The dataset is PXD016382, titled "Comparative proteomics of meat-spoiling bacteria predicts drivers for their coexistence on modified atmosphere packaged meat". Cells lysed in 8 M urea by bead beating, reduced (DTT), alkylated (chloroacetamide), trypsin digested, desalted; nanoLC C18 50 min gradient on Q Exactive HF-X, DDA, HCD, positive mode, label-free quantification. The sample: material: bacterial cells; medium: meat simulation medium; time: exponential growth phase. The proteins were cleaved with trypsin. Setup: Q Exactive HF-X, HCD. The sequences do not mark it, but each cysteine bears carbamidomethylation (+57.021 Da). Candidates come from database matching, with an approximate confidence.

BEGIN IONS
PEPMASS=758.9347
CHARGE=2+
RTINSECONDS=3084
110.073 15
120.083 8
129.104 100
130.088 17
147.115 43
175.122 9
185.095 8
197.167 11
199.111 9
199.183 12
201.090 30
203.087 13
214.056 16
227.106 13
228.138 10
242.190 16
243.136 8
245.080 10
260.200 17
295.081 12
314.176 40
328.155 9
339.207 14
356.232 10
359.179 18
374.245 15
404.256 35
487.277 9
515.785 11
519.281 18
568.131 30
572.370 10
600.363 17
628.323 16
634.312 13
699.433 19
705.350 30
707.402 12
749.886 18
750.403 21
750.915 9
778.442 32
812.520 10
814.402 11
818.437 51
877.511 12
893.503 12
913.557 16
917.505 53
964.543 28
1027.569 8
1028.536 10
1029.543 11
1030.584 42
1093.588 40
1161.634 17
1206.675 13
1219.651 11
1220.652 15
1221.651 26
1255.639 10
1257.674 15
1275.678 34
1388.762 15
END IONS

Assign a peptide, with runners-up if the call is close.
KLNMLVLADDSGLK [0.99]

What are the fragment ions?
y1-H2O 129.104
y1-NH3 130.088
y1 147.115
internal-LN 228.138
b2 242.190
y2 260.200
b3-NH3 339.207
b3 356.232
internal-LNM 359.179
y4 404.256
b4 487.277
y5 519.281
a5 572.370
b5 600.363
y6 634.312
b6 699.433
y7 705.350
b7 812.520
y8 818.437
y9 917.505
y10 1030.584
y11 1161.634
b12 1257.674
y12 1275.678
y13 1388.762